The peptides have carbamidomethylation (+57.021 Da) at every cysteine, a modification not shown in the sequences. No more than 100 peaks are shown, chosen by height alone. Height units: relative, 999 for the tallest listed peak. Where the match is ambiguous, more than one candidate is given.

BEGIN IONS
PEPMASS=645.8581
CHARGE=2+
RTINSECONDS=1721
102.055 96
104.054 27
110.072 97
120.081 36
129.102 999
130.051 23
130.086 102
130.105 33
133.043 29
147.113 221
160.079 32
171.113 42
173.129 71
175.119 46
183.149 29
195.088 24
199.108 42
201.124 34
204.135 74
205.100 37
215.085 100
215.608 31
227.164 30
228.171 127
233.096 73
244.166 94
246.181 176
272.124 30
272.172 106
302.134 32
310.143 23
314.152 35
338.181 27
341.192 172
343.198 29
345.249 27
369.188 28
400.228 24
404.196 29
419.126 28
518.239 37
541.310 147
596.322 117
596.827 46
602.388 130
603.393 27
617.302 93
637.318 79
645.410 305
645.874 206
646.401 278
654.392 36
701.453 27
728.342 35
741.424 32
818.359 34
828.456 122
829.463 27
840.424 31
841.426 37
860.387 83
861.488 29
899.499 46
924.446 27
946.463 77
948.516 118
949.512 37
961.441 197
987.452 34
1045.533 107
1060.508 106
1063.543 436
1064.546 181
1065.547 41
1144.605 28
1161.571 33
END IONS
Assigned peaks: y1 +K (147.113), y2 +V (246.181), y3 +V (345.249), y6 +GSL (602.388), y7 +V (701.453), y8 +C (861.488), y9 +S (948.516), y10 +D (1063.543), y11 2+ +K (596.322), b2 +VK (228.171), b3 +D (343.198), b9 (946.463), b10 +V (1045.533), b11 +V (1144.605), y1-H2O (129.102), y1-NH3 (130.086), b7-H2O (728.342), imm C(cam) (133.043), y1-H2O 13C (130.105), y11 2+ 13C (596.827), y6 13C (603.393), y9 13C (949.512), y10 13C (1064.546), y10 13C2 (1065.547)
Peptide candidates:
#1 VKDSCVGSLVVK (confidence 0.99)
Error: +0.3 ppm
Backbone bonds with an ion: 9 of 11
Organism: Homo sapiens
Precursor neutral mass: 1289.702 Da
Residues the ladder does not order: G7-L9

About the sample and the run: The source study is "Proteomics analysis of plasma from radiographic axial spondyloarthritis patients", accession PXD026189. Sampled organism(s): Homo sapiens. Proteins were cut into peptides with trypsin. The instrument was Q Exactive HF.